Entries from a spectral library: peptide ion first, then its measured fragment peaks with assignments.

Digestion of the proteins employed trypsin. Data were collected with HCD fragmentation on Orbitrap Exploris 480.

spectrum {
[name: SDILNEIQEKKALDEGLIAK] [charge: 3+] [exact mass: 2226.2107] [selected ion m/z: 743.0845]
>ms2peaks
[106.29, 5]
[106.34, 4]
[129.10, 25] [y1-H2O]
[130.09, 4] [y1-NH3]
[147.11, 15] [y1]
[157.06, 8]
[175.07, 9] [a2]
[175.12, 4]
[199.11, 5]
[199.18, 10] [int. IL-CO]
[200.14, 4] [y2-H2O]
[201.12, 10] [y2-NH3]
[203.07, 30] [b2]
[218.15, 23] [y2]
[227.10, 10]
[227.18, 5] [int. IL]
[229.12, 4] [int. DI]
[244.09, 9] [int. NE]
[270.15, 5]
[272.17, 6]
[288.16, 9] [a3]
[298.14, 6] [b3-H2O]
[316.15, 70] [b3]
[331.24, 10] [y3]
[357.18, 14] [int. LNE]
[401.24, 6] [a4]
[415.19, 4] [int. LDEG]
[429.24, 7] [b4]
[470.19, 22]
[470.26, 5] [int. ILNE]
[485.23, 4]
[501.34, 11] [y5]
[585.34, 9]
[593.37, 8] [y11++]
[593.86, 9]
[594.34, 5]
[599.32, 4]
[600.68, 5]
[629.85, 6]
[630.38, 27] [y6]
[638.03, 10] [y17+++]
[638.37, 17] [y17+++ M+1]
[657.89, 6] [y12++]
[672.33, 8] [b6]
[675.73, 13] [y18+++]
[679.85, 5]
[685.38, 5] [b12++]
[694.87, 6]
[699.36, 10]
[712.91, 5] [y13-H2O++]
[713.41, 13]
[714.06, 4]
[721.92, 12] [y13++]
[722.41, 10]
[725.38, 8]
[727.38, 5]
[734.39, 7]
[734.90, 7]
[737.42, 7]
[737.73, 10]
[745.41, 15] [y7]
[755.44, 5]
[777.44, 4]
[778.46, 23] [y14++]
[791.44, 5]
[791.94, 8]
[833.97, 7] [y15-H2O++]
[842.47, 9]
[842.98, 27] [y15++]
[847.97, 4]
[848.48, 5]
[858.50, 14] [y8]
[883.50, 5]
[891.00, 5] [y16-H2O++]
[891.49, 17] [y16-NH3++]
[892.97, 4]
[900.01, 100] [y16++]
[906.49, 5]
[929.54, 24] [y9]
[947.53, 4] [y17-H2O++]
[948.04, 11] [y17-NH3++]
[948.53, 19] [y17-NH3++ M+1]
[956.55, 89] [y17++]
[958.53, 5]
[962.53, 6]
[992.52, 4]
[1013.10, 17] [y18++]
[1013.60, 26] [y18++ M+1]
[1015.60, 27]
[1057.63, 13] [y10]
[1059.61, 4]
[1071.10, 5]
[1085.60, 5]
[1169.62, 6]
[1185.72, 6] [y11]
[1186.68, 6]
[1187.66, 6]
[1258.70, 4]
[1259.69, 6]
[1314.76, 8] [y12]
}
Confidence in the match: 0.99

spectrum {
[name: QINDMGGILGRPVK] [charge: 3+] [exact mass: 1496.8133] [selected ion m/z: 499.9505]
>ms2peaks
[101.07, 1] [a1]
[102.06, 2]
[104.05, 3] [imm M]
[105.98, 1]
[110.07, 1]
[129.07, 3]
[129.10, 2] [y1-H2O]
[130.09, 2] [y1-NH3]
[143.12, 1]
[147.11, 3] [y1]
[175.12, 3]
[196.15, 2]
[197.13, 12] [int. PV]
[202.08, 1] [int. ND-CO]
[214.16, 6] [a2]
[219.08, 1]
[225.12, 2] [b2-NH3]
[228.14, 1] [int. IN]
[230.08, 5] [int. ND]
[255.15, 1]
[272.17, 100]
[321.14, 1]
[327.22, 1] [int. LGR]
[331.18, 1]
[335.23, 5] [y6++]
[339.17, 2] [b3-NH3]
[343.23, 2] [y3]
[359.24, 2]
[361.12, 2] [int. NDM]
[391.77, 1] [y7++]
[394.21, 1]
[415.91, 2]
[420.27, 2] [y8++]
[428.26, 1]
[430.28, 5]
[437.17, 1]
[439.58, 3]
[448.79, 8] [y9++]
[453.21, 4] [b4-H2O]
[454.20, 4] [b4-NH3]
[482.60, 4]
[493.94, 4] [parent-H2O+++]
[494.61, 3]
[497.80, 2]
[505.61, 1]
[514.31, 6] [y10++]
[556.36, 15] [y5]
[559.32, 1]
[566.33, 1]
[571.82, 4] [y11++]
[613.95, 1]
[620.34, 2] [y12-NH3++]
[620.83, 2]
[628.85, 6] [y12++]
[634.33, 2]
[641.27, 1] [b6-H2O]
[669.44, 20] [y6]
[698.30, 8] [b7-H2O]
[716.31, 1] [b7]
[723.40, 1]
[782.53, 1] [y7]
[811.38, 3] [b8-H2O]
[839.55, 2] [y8]
[896.57, 7] [y9]
[920.42, 1]
[1027.61, 1] [y10]
}
Confidence in the match: 0.99